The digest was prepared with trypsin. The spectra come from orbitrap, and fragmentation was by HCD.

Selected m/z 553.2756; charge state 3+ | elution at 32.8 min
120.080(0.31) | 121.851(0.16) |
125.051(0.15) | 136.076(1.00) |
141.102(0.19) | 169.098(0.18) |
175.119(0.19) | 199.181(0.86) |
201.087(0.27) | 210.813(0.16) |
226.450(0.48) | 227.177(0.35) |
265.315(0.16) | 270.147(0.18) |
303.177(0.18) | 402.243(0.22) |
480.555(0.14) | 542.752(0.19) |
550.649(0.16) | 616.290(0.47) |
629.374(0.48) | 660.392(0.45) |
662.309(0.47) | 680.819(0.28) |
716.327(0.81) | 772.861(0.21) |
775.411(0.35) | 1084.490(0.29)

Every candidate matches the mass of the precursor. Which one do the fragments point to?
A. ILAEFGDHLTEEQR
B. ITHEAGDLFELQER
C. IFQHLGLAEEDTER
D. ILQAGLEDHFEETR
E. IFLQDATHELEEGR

Final answer: A, ILAEFGDHLTEEQR. The b and y ions that match come to 10 for A, 2 for B, 2 for C, 4 for D and 2 for E.

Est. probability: 0.99
Marked peaks: Imm-F (120.080), y_1 (175.119), a_2 (199.181), int(AE) (201.087), b_2 (227.177), y_2 (303.177), y_9++ (542.752), y_10++ (616.290), y_5 (662.309), y_11++ (680.819), y_12++ (716.327), y_13++ (772.861), y_9 (1084.490)